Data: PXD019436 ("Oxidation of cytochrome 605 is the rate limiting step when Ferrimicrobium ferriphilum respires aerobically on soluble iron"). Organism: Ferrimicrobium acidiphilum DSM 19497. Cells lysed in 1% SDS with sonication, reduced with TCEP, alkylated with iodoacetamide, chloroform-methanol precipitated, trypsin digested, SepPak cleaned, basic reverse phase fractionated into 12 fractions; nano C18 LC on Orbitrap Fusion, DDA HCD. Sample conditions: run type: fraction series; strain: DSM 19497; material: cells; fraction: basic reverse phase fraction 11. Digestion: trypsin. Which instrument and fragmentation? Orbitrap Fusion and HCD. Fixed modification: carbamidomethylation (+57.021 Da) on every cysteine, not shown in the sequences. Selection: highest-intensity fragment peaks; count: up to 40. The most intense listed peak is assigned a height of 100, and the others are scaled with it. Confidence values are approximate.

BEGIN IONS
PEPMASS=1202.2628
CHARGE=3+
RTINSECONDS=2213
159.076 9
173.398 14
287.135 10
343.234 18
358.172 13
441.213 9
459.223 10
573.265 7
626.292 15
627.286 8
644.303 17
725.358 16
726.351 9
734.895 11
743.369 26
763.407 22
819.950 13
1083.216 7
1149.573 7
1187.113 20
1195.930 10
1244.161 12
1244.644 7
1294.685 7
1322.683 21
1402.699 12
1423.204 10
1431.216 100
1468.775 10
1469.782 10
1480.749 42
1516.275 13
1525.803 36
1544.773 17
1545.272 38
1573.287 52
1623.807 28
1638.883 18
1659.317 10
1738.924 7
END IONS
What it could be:
#1 ASQATGGAVGCGTISQYQQ(deam)VLGPNYTHAVETLPVK as its M+1 isotope 90%
Cleavages seen: 15 of 34 | Organism: Ferrimicrobium acidiphilum | Measured neutral mass: 3603.767 Da (M+1 peak)
Peaks accounted for: y3 = 343.234; y13 = 1468.775; y13(2+) = 734.895; y14 = 1525.803; y14(2+) = 763.407; y15 = 1638.883; y15(2+) = 819.950; y21(2+) = 1187.113; y24(2+) = 1322.683; y25(2+) = 1402.699; y26(2+) = 1431.216; y27(2+) = 1480.749; y28(2+) = 1516.275; y29(2+) = 1544.773; y30(2+) = 1573.287; y31(2+) = 1623.807; y32(2+) = 1659.317; b2 = 159.076; b3 = 287.135; b4 = 358.172; b5 = 459.223; b7 = 573.265; b8 = 644.303; b9 = 743.369; b5-H2O = 441.213; b8-H2O = 626.292; b9-H2O = 725.358; b9-NH3 = 726.351; prec-H2O(3+) = 1195.930; y13 iso1 = 1469.782; y29(2+) iso1 = 1545.272